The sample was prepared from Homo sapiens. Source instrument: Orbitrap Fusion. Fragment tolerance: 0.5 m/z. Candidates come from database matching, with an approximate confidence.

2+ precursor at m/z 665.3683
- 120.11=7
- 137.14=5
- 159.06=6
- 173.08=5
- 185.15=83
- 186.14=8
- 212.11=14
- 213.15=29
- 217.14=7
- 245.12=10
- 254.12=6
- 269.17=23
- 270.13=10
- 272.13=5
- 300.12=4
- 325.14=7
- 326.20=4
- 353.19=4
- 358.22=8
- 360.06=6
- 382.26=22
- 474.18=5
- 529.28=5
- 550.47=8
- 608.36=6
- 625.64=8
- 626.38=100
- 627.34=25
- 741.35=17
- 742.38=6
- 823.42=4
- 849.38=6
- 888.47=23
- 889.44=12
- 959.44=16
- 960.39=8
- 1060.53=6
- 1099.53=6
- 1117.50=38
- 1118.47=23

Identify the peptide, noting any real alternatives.
VLGTAFDPFLGGK[Label:13C(6)15N(2)] (prob. 0.99)

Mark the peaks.
120.11 → F immonium
137.14 → y1-H2O
185.15 → a2
212.11 → y2
213.15 → b2
269.17 → y3
270.13 → b3
353.19 → b4-H2O
382.26 → y4
529.28 → y5
608.36 → y6-H2O
626.38 → y6
627.34 → y6 13C
741.35 → y7
742.38 → y7 13C
888.47 → y8
889.44 → y8 13C
959.44 → y9
960.39 → y9 13C
1060.53 → y10
1099.53 → y11-H2O
1117.50 → y11

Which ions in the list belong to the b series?
b2 and b3.

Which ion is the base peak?
The peak at m/z 626.38 comes from y6, that is, the last 6 residues (PFLGGK), charge 1+.

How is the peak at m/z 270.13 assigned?
m/z 270.13 is due to b3, that is, the first 3 residues (VLG), charge 1+.

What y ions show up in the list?
y2, y3, y4, y5, y6, y7, y8, y9, y10 and y11.